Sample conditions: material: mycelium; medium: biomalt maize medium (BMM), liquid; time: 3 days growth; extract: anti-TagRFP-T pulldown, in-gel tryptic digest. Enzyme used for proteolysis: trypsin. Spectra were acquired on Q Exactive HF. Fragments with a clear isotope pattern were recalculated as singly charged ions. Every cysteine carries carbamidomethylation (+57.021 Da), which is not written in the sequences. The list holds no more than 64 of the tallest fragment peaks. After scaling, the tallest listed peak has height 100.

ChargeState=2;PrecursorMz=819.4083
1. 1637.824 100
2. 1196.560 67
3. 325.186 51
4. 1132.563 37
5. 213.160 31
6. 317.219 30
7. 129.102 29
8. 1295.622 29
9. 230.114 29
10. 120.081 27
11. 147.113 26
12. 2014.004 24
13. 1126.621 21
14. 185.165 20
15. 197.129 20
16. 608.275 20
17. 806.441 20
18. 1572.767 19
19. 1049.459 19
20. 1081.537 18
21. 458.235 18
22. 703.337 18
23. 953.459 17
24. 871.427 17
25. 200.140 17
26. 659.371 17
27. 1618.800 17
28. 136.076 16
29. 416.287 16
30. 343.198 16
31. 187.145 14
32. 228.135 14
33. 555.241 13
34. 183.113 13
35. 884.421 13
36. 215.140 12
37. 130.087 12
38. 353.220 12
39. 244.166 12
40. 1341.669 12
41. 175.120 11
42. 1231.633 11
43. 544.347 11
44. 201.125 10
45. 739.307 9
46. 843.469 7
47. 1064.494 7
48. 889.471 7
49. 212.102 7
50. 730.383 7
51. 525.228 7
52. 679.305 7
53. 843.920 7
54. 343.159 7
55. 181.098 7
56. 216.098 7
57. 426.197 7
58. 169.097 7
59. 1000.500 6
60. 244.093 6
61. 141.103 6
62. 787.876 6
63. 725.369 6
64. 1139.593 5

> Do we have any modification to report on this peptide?
Yes. The peptide carries the following: oxidation on M7.

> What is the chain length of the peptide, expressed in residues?
Length: 14 residues.

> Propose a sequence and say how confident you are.
ITQVDQM[Oxidation]FDQVGIK
Confidence: very likely, 90%

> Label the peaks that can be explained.
120.08: immonium F
129.10: y1-H2O
130.09: y1-NH3
147.11: y1
187.15: a2
197.13: b2-H2O
215.14: b2
317.22: y3
325.19: b3-H2O
343.16: internal QVD
343.20: b3
416.29: y4
544.35: y5
659.37: y6
703.34: y12-H2O^2
806.44: y7
1081.54: y9
1132.56: y10-CH4SO
1196.56: y10
1231.63: y11-CH4SO
1295.62: y11
1637.82: p

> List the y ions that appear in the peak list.
y1, y3, y4, y5, y6, y7, y9, y10 and y11.

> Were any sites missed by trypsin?
No site was missed.

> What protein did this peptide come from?
Succinate dehydrogenase [ubiquinone] flavoprotein subunit, mitochondrial (SMACR_01605, A0A8S9A099), residues 541 to 554.